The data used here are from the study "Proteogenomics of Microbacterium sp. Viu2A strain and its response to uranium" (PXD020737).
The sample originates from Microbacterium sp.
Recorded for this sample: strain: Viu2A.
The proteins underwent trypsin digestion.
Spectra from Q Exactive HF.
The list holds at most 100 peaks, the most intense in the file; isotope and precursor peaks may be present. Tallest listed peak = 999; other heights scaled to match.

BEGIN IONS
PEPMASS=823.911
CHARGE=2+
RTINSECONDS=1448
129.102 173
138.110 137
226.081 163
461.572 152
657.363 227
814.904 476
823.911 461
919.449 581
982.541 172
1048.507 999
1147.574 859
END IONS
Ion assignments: 657.36 y6; 919.45 y8 +FD; 1048.51 y9 +E; 1147.57 y10 +V; 129.10 y1-H2O; 226.08 b2-H2O; 814.90 prec-H2O^2+; 823.91 prec^2+
Proposed peptides: {"ENQKVEFDAERGPK": "probable"}
Monoisotopic mass: 1645.8060 Da
Intensity explained: 90%
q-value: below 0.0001
From protein: Cold-shock protein (NMQ05_01590, A0ACD4B760)
Residues: 44-57
Precursor neutral mass: 1645.807 Da
Residues the ladder does not order: E1-K4, F7-D8, A9-K14